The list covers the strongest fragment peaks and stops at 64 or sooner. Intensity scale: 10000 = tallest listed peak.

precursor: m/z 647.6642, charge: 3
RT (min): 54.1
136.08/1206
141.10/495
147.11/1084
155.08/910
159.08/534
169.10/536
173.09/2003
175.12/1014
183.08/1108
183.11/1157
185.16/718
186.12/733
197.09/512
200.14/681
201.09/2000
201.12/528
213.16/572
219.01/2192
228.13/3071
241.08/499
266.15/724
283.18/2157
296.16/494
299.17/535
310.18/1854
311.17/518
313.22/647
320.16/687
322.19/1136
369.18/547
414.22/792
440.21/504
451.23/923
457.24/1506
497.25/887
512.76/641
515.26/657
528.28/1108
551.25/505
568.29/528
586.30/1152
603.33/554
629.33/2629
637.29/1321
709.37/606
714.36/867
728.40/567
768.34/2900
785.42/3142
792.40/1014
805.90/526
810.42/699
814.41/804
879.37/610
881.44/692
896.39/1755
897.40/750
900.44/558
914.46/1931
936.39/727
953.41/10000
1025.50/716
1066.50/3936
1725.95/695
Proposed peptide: EALPK[Carbamidomethyl]MTAQEGVTAFYK 70%
Precursor neutral mass: 1939.971 Da
Fragment matches:
  136.08 imm Y
  147.11 y1
  173.09 a2
  183.08 b2-H2O
  201.09 b2
  296.16 b3-H2O
  310.18 y2
  320.16 internal-TAF
  414.22 internal-PK[Carbamidomethyl]M
  457.24 y3
  512.76 y9-H2O++
  515.26 internal-PK[Carbamidomethyl]MT
  528.28 y4
  586.30 internal-PK[Carbamidomethyl]MTA
  629.33 y5
  709.37 b6-H2O
  714.36 internal-PK[Carbamidomethyl]MTAQ
  728.40 y6
  785.42 y7
  805.90 y14-NH3++
  810.42 b7-H2O
  814.41 y14++
  914.46 y8
  1025.50 y9-NH3

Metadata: Taxon: Drosophila melanogaster. Conditions of this sample: material: flight muscle. The sample was digested using trypsin. Acquired on Q Exactive HF with HCD.